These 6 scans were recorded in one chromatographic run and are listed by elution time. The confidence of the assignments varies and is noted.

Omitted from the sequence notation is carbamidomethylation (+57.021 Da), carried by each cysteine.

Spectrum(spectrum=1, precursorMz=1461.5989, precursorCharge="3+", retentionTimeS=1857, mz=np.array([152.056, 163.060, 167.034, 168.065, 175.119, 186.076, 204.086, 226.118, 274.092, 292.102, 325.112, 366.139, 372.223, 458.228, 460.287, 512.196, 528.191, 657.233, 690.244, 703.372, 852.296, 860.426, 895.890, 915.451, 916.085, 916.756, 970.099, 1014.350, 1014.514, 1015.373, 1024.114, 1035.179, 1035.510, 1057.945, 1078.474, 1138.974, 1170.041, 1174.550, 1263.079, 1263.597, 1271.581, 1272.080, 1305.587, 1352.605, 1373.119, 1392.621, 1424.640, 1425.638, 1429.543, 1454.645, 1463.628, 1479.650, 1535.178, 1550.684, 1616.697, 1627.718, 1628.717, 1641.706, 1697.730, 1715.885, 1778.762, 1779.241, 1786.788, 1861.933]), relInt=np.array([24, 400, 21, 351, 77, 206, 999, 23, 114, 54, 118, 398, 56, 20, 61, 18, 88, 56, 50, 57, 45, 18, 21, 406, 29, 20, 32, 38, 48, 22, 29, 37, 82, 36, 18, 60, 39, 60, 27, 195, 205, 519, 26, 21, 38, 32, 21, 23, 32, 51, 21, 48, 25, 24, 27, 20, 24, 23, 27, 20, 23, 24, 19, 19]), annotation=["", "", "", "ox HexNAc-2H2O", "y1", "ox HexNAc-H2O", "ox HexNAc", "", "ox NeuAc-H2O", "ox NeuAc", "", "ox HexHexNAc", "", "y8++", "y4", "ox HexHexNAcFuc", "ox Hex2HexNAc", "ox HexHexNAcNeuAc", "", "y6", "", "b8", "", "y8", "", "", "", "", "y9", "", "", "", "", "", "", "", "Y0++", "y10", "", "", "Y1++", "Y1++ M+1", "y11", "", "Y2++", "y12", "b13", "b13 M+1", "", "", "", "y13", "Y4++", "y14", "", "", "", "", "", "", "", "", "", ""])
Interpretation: GLTFQQNASSMCVPDQDTAIR with an N-glycan of about 2044 Da, composition not settled
Match probability: 0.90

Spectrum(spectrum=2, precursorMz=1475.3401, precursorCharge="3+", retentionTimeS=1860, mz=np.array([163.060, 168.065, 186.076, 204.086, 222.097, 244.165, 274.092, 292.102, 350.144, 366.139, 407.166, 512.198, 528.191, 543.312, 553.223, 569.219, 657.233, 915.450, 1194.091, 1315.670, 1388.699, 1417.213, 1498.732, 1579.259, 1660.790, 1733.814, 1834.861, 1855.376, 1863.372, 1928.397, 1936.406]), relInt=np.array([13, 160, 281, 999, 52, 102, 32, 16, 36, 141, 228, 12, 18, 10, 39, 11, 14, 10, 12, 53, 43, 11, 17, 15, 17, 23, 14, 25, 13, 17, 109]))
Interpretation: no peptide assigned

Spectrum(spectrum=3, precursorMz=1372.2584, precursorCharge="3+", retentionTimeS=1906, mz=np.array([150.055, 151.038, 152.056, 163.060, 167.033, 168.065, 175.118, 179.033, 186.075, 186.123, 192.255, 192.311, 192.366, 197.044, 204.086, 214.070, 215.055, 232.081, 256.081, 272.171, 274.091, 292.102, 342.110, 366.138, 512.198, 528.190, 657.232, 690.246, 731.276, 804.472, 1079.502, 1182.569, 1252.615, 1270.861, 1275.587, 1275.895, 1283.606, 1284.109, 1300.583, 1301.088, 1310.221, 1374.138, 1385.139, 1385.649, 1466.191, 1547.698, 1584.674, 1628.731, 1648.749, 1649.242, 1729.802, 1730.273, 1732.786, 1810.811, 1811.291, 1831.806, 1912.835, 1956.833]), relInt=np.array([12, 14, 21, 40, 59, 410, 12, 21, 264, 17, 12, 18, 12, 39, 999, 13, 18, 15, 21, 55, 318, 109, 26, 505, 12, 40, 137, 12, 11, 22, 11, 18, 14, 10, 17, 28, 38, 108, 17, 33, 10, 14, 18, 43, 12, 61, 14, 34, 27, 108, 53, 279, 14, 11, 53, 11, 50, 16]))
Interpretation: no reliable match

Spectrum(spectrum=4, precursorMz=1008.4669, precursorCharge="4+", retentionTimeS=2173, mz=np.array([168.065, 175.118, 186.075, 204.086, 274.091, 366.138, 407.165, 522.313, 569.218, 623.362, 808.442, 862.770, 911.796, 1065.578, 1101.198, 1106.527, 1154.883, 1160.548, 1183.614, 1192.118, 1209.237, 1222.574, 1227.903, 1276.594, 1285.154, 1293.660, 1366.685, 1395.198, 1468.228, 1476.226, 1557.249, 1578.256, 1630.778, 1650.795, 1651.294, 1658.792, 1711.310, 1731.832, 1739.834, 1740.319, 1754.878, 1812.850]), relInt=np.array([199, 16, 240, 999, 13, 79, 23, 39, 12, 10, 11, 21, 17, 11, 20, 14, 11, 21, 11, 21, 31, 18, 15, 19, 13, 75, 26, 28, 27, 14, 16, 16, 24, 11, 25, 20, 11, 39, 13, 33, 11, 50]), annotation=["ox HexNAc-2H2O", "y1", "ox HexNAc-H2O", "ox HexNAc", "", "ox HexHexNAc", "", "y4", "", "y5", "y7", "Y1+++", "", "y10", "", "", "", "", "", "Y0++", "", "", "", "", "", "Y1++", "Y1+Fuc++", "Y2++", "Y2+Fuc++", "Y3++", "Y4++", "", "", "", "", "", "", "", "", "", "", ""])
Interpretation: LGLSFNSISAVDN[+1647.6132]GSLANTPHLR
Match probability: 0.90

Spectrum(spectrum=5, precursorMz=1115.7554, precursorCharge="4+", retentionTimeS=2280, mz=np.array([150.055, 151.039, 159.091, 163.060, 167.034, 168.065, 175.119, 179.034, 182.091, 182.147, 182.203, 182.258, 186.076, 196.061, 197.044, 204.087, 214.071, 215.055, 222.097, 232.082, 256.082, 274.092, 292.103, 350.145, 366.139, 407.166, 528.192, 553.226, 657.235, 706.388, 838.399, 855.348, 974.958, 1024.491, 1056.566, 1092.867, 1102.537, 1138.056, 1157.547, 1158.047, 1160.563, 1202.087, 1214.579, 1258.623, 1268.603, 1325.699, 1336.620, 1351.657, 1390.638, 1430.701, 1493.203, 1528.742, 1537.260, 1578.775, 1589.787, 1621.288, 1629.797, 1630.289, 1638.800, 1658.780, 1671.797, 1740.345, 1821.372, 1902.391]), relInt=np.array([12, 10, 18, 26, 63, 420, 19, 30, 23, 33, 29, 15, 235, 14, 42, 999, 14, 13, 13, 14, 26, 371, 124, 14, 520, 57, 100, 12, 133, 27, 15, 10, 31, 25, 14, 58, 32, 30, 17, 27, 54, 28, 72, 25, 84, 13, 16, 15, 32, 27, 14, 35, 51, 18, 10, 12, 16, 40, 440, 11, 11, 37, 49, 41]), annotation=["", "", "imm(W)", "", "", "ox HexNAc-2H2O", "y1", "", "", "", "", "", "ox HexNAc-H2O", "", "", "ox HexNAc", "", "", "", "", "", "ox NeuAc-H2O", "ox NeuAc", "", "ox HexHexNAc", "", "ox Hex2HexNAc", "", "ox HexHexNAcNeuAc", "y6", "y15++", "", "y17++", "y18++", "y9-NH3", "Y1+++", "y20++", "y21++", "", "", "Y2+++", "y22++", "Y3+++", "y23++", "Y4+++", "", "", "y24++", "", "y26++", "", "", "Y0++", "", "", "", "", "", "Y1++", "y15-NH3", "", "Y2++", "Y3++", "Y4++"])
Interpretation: VN[+1386.4920]GTWLQAGVVSWGEGCAQPNRPGIYTR
Match probability: 0.90

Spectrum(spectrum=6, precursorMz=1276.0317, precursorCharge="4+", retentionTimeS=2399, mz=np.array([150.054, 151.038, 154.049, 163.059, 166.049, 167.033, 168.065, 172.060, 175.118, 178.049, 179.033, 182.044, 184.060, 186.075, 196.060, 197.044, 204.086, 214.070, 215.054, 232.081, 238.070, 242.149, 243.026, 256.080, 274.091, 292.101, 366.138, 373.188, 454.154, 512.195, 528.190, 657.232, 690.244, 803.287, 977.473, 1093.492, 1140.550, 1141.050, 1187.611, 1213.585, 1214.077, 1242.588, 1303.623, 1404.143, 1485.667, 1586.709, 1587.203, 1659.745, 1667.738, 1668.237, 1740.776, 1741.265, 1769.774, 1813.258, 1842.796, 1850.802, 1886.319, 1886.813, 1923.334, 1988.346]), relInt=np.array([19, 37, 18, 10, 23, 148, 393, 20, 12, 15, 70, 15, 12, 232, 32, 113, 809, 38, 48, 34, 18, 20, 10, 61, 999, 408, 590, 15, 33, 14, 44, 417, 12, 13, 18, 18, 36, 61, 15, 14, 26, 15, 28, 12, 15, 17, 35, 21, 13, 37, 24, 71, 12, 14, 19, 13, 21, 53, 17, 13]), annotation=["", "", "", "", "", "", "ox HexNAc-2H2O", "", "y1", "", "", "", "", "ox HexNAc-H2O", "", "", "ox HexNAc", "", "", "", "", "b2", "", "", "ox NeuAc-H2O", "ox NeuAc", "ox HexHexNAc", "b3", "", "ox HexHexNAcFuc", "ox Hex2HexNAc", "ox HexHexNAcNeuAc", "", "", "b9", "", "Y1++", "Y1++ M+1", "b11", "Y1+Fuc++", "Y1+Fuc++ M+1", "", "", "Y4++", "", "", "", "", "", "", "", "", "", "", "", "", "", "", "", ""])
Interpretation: IQMLSFAGEPLPQNSSMAR carrying about 3024 Da of N-glycan of unsettled composition
Match probability: 0.90

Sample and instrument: Protein cleavage by trypsin. Method used for fragmentation: HCD.